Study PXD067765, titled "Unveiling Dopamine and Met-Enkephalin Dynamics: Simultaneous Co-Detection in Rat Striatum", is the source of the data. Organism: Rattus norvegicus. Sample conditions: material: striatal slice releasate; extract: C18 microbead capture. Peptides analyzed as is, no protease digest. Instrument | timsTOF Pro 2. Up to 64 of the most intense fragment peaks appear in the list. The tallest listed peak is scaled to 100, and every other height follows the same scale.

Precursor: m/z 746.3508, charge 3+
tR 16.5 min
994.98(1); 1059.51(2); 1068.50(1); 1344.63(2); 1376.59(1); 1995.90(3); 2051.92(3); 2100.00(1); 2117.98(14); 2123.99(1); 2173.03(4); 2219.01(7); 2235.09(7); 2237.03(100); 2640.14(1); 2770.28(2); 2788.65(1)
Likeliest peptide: (ac)-AKEGVEKAEETEQM(ox)IEKET
Conf.: 0.60
Precursor neutral mass: 2236.031 Da
Interpreted peaks: precursor+ at 2237.03, b18+ at 2117.98, y17+ at 1995.90, b18++ at 1059.51, y18+ at 2123.99, b17++ at 994.98, b18-H2O+ at 2100.00